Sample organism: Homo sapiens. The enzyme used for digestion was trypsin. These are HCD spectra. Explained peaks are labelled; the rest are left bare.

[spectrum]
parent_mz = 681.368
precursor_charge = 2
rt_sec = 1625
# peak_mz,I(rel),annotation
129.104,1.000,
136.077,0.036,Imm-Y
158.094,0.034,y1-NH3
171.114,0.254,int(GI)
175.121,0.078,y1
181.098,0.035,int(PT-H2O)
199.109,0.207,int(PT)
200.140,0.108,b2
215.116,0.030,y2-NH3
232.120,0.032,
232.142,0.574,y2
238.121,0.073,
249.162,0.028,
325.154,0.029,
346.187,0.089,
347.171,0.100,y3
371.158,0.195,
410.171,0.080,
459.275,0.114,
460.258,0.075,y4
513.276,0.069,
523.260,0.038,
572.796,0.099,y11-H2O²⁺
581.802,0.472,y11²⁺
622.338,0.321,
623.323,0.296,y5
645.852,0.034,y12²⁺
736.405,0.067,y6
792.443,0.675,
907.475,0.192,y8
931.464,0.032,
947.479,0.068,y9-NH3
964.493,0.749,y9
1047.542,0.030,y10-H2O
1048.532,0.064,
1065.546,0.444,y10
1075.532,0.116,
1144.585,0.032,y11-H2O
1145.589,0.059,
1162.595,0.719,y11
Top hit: AKPTGNGIYIN(+0.98)GR
Confidence in the match: 80%
Lower-ranked matches: AKPTGN(+0.98)GIYINGR 15%
Too few site-determining ions to place the modification firmly.
Protein: Nectin-4 (NECTIN4, Q96NY8)
Protein's organism: Homo sapiens
Measured neutral mass: 1360.721 Da